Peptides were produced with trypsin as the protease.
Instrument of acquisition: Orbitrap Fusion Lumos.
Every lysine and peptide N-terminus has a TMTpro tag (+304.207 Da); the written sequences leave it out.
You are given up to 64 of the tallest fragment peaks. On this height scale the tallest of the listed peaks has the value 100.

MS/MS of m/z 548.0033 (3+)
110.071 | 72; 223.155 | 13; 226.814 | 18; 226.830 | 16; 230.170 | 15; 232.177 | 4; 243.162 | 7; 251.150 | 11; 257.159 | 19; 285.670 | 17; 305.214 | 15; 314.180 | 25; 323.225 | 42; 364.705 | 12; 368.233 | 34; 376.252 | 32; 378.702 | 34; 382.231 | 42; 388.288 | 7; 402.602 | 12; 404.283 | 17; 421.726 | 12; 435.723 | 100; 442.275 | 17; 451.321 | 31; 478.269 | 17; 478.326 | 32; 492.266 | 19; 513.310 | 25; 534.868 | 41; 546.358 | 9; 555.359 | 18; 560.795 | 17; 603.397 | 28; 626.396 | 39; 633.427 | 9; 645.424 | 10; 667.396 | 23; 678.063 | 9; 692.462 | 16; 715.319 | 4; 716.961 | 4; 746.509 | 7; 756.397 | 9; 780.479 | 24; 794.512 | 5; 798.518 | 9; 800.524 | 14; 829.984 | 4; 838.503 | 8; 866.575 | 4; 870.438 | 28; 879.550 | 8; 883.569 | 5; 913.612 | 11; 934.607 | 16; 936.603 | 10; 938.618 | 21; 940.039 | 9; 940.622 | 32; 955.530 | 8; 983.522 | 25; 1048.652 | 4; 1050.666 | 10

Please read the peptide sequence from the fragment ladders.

The neutral mass calculated from the precursor m/z 548.0033 and charge 3+ is 1640.988 Da.

Here is the y series, read from the C-terminus and starting from water plus a proton (19.018):
y1 451.321: +432.303 = K(+304.21)
y3 667.396: +216.075 = possibly C + L/I, or D + T, or E + S
y4 780.479: +113.083 = L/I
y5 879.550: +99.071 = V
Last y ion to whole peptide (MH+): 762.45 = residues not identified by this step

Starting from a proton (1.007), the b series reads from the N-terminus:
b1 442.275: +441.268 = H with the terminal +304.21
b2 555.359: +113.084 = L/I
b3 626.396: +71.037 = A

b 626.396 plus y 879.550 differs from the neutral mass plus two protons by 137.06 = H

That gives HLAHVL(216.075 Da)K; these steps do not settle the rest. L stands for leucine or isoleucine, which have the same mass.

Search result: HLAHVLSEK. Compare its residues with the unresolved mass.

216.075 Da is SE, whose residues add up to 216.075.
Peptide mass: 1640.986 Da (calculated).

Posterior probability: 99%
Fragment ions:
immonium H: 110.071
cleaved tag: 305.214
b4++: 382.231
b1: 442.275
y1: 451.321
b2: 555.359
b3: 626.396
y3: 667.396
y4: 780.479
y5: 879.550